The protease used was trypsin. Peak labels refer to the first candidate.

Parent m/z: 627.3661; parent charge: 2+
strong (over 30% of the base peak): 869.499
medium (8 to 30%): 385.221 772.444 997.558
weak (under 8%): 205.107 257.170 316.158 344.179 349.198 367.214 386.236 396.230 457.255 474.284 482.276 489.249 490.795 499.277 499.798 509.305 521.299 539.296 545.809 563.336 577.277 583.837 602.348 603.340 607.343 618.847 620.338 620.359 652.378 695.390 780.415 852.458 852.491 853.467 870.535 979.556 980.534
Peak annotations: 474.284 -> y3 +IWR | 602.348 -> y4 +Q | 772.444 -> y6 +GL | 869.499 -> y7 +P | 997.558 -> y8 +Q | 499.277 -> y8++ | 563.336 -> y9++ +K | 385.221 -> b4 | 482.276 -> b5 +P | 539.296 -> b6 +G | 652.378 -> b7 +L | 344.179 -> y2-NH3 | 457.255 -> y3-NH3 | 852.458 -> y7-NH3 | 980.534 -> y8-NH3 | 367.214 -> b4-H2O | 618.847 -> precursor-NH3++ | 695.390 -> int. PGLQIW
First choice: AGKQPGLQIWR
Certainty: 0.99
PTMs: none
Molecular formula: C57H92N18O14
Share of listed intensity explained: 81%
Cleavages seen: 7 of 10
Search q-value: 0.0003